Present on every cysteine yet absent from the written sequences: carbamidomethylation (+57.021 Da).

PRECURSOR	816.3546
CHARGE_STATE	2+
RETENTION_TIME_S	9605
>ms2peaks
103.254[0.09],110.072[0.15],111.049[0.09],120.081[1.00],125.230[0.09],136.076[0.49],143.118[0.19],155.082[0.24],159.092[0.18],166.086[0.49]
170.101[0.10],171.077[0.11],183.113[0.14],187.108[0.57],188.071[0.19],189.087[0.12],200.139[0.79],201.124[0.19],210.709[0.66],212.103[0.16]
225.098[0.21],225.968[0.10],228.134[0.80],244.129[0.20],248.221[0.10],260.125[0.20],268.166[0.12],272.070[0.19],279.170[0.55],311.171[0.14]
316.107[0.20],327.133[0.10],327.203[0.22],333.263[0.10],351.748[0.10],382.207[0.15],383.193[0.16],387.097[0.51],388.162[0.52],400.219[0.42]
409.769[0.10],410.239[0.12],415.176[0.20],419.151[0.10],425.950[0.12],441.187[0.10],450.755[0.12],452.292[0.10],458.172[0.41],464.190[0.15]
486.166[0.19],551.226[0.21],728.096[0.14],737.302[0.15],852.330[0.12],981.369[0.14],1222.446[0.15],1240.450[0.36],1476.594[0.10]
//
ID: SHYYWDEDSGLLF (99%)
Modified residues: none; Molecular formula: C77H98N16O24; Monoisotopic mass: 1630.6940 Da; Mass error: +0.4 ppm; Explained intensity: 34%; Bond coverage: 9 of 12; Source protein: Cell migration-inducing and hyaluronan-binding protein (CEMIP, Q8WUJ3); Protein positions: 1127-1139; Species: Homo sapiens; Neutral mass: 1630.695 Da
Assigned peaks: imm(H) (110.072) | imm(F) (120.081) | imm(Y) (136.076) | imm(W) (159.092) | y1+ (166.086) | b2+ (225.098) | y2+ (279.170) | b3+ (388.162) | internal-HYY (464.190) | b4+ (551.226) | b5+ (737.302) | b6+ (852.330) | b7+ (981.369) | b10-H2O+ (1222.446) | b10+ (1240.450)

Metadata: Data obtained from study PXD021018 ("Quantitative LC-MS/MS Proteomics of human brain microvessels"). The sample was taken from Homo sapiens. Proteolysis: trypsin. The instrument was Q Exactive HF, and the fragmentation method was HCD.